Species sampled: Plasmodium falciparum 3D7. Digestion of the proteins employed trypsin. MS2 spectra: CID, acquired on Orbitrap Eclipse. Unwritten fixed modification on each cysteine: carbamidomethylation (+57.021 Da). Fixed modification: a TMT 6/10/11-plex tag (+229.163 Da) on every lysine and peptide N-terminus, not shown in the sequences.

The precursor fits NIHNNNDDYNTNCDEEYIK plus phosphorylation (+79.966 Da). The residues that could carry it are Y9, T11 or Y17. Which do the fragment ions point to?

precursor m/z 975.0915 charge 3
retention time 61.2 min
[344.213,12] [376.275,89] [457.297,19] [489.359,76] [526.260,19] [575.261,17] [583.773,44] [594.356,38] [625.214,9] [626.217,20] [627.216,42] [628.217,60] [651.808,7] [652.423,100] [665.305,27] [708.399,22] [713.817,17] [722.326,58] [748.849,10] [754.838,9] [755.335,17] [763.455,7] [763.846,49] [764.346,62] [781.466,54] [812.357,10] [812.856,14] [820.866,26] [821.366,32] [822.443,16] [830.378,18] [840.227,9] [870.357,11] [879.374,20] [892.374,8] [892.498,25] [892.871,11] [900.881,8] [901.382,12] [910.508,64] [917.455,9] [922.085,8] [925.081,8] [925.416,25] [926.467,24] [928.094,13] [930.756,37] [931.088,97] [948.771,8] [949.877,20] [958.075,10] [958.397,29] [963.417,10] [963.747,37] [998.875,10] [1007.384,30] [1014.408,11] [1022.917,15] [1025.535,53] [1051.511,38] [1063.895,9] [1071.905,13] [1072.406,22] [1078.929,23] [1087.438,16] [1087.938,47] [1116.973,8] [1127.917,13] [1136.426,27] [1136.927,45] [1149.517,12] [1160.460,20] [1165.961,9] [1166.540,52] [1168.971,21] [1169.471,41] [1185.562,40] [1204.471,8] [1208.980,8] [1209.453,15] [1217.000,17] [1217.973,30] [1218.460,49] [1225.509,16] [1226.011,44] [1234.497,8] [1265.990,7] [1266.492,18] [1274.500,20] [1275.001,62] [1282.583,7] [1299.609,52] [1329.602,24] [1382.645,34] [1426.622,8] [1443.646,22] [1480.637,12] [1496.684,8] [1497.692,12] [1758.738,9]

Position of the modification: T11. Written out: NIHNNNDDYNT[+79.9663]NCDEEYIK. There is a fit between b9++ at 665.305, b10++ at 722.326 and b9 at 1329.602 and T11, and none between b9++ at 665.305, b10++ at 722.326 and b9 at 1329.602 and Y9. Evidence: y3 at 652.423, y4 at 781.466 and y5 at 910.508. Fits T11. Does not fit Y17.

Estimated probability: 0.99
Peak annotations: 652.423 y3 | 376.275 y1 | 489.359 y2 | 910.508 y5 | 764.346 b11-H3PO4++ isotope | 722.326 b10++ | 781.466 y4 | 1025.535 y6 | 1299.609 y8 | 1166.540 b8 | 763.846 b11-H3PO4++ | 1136.927 b16++ isotope | 1226.011 b18-H3PO4++ isotope | 583.773 b8++ | 1169.471 b17-H3PO4++ isotope | 1185.562 y7 | 594.356 b3 | 1051.511 b7 | 1382.645 y9-H3PO4 | 821.366 b12-H3PO4++ isotope | 1007.384 b14++ | 958.397 b14-H3PO4++ | 665.305 b9++ | 1136.426 b16++ | 820.866 b12-H3PO4++ | 892.498 y5-H2O | 1329.602 b9 | 1443.646 b10 | 1072.406 b15++ isotope | 708.399 b4 | 1168.971 b17-H3PO4++ | 949.877 b13++ | 1274.500 b18++ | 879.374 y11++ | 526.260 b7++ | 457.297 b2 | 1266.492 b18-NH3++ isotope | 830.378 y11-H3PO4++ | 575.261 b8-NH3++ | 713.817 b10-NH3++ | 1225.509 b18-H3PO4++ | 822.443 b5 | 1087.438 b16-H3PO4++ | 1022.917 b15-H3PO4++ | 1209.453 b17-NH3++ | 1071.905 b15++ | 1127.917 b16-NH3++ | 1497.692 y10-H3PO4 isotope | 901.382 b13-H3PO4++ isotope | 1149.517 b8-NH3 | 344.213 b1 | 870.357 y11-H2O++ | 998.875 b14-NH3++ | 748.849 y10-H3PO4++ | 1496.684 y10-H3PO4 | 1426.622 b10-NH3 | 900.881 b13-H3PO4++ | 1265.990 b18-NH3++ | 763.455 y4-H2O | 1282.583 y8-NH3